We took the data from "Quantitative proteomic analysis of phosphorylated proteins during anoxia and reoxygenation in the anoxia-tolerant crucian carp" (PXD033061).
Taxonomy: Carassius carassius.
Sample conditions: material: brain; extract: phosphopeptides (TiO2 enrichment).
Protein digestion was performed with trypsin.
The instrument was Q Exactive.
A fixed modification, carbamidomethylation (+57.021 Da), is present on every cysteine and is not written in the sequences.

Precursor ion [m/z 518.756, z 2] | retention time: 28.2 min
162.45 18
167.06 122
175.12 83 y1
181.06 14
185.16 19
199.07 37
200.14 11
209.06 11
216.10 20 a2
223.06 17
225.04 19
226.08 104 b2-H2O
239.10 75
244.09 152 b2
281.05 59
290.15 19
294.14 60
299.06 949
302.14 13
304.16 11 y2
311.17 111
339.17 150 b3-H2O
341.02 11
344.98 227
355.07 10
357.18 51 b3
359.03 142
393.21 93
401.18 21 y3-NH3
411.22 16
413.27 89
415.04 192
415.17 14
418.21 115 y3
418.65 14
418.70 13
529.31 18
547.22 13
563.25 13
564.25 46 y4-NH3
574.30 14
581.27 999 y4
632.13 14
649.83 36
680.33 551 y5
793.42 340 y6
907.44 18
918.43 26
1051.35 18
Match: ENLVYNER
Conf.: 99%
Mods: none | Molecular formula: C44H69N13O16 | Calculated monoisotopic mass: 1035.4985 Da | Intensity explained: 51% | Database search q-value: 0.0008 | Order not shown by the fragments: E1-N2